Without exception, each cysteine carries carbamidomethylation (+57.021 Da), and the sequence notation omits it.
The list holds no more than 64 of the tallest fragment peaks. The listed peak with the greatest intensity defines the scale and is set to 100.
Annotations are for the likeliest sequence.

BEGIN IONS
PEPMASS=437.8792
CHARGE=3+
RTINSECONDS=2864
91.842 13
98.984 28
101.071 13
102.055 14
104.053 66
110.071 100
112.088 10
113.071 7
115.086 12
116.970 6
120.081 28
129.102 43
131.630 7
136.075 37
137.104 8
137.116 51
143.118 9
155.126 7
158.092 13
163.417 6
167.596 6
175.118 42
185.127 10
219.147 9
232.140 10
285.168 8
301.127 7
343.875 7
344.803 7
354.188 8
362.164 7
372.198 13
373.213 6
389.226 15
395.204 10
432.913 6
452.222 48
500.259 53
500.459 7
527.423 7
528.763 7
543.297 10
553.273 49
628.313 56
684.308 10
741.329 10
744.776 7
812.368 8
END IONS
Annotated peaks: y_1 175.118; y_2 232.140; y_3 395.204; y_4 452.222; y_5 553.273; y_6 684.308; y_7 741.329; y_8 812.368; b_3 285.168; b_4 372.198; b_5 500.259; b_7 628.313; y_1-NH3 158.092; y_7-H2O^2 362.164; b_4-H2O 354.188; imm(Q) 101.071; imm(M) 104.053; imm(R-NH3) 112.088; imm(Y) 136.075
Assignment: RGASQAGMTGYGR
ID confidence: 0.99
Could also be: none
Modifications: none
Elemental formula: C52H86N20O18S
Calculated mass: 1310.6150 Da
Mass error: +0.6 ppm
Share of listed intensity explained: 51%
From protein: Transgelin (TAGLN, Q01995)
Protein positions: 183-195
Measured neutral mass: 1310.616 Da

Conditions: Sample origin: Homo sapiens. The study compares proteomes of primary endometrial stromal cells to understand the molecular changes of endometriosis. Ectopic stromal cells from endometriotic lesions, eutopic stromal cells from women with endometriosis and eutopic stromal cells from control women were cultured and quantified against a spike-in SILAC standard. Each sample was fractionated and measured in several runs. Sample details: material: eutopic endometrial stromal cells; method: SILAC spike-in standard, Q Exactive LC-MS/MS. Fragmented using HCD.